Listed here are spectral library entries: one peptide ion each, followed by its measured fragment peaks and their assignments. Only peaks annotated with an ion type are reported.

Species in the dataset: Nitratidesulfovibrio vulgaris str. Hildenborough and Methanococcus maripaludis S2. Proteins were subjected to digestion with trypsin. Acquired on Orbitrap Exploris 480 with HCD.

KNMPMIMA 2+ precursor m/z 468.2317
101.108, 5 a1; 104.053, 100 immonium M; 217.137, 5 int MI-CO; 221.096, 44 y2; 226.120, 6 b2-NH3
229.101, 13 int MP; 243.144, 3 b2; 245.133, 6 int MI; 342.185, 24 int PMI; 356.175, 6 b3-H2O
357.160, 6 b3-NH3; 360.141, 3 int MPM; 374.187, 15 b3; 453.228, 4 b4-H2O; 471.239, 12 b4
585.249, 9 b5-NH3; 602.280, 55 b5; 687.369, 18 a6; 698.338, 16 b6-NH3; 715.364, 74 b6
846.406, 5 b7
Est. probability: 99%

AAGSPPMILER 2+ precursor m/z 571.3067
102.055, 4 immonium E; 115.087, 18 a2; 143.082, 23 b2; 145.061, 5 int GS; 157.097, 4 int SP-CO
175.120, 13 y1; 185.094, 5 int SP; 200.104, 11 b3; 242.114, 9 int GSP; 259.142, 5 a4
269.125, 7 b4-H2O; 287.137, 11 b4; 379.717, 16 y6 2+; 417.247, 5 y3; 428.243, 100 y7 2+
462.758, 5 y8-H2O 2+; 491.265, 5 y9-H2O 2+; 530.333, 6 y4; 661.376, 8 y5; 681.369, 4 int PPMILE
758.426, 51 y6; 838.460, 6 b9; 855.480, 90 y7; 942.514, 5 y8; 999.533, 26 y9
Est. probability: 99%